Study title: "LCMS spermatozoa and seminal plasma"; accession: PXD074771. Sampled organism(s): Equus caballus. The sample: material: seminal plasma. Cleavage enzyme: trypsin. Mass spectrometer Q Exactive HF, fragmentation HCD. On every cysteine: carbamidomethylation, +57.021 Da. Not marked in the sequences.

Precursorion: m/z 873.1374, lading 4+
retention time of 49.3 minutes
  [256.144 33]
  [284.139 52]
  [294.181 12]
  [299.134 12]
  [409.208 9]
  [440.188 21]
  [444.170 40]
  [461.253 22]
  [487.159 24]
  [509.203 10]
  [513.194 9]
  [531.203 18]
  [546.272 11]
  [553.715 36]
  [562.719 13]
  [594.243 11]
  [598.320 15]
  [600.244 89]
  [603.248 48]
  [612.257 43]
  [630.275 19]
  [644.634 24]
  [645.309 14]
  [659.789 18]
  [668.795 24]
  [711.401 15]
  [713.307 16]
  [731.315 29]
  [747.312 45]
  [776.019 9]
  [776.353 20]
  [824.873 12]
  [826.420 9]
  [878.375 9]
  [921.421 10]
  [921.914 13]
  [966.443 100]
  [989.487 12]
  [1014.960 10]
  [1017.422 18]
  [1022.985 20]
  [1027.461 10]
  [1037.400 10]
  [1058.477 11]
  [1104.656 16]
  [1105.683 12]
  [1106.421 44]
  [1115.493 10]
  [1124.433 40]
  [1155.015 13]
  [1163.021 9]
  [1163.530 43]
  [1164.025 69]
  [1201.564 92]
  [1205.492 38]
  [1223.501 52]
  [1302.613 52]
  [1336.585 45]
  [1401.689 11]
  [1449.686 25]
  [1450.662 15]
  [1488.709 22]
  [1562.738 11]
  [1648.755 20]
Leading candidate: (+26.02)-CGENLFMSSIPNSWSDAIQNWHDEVHDFK, very low, 35%
Neutral mass: 3488.520 Da
Ion assignments: {"294.181": "y2", "409.208": "y3", "546.272": "y4", "1163.021": "y19++", "487.159": "b4", "600.244": "b5", "747.312": "b6"}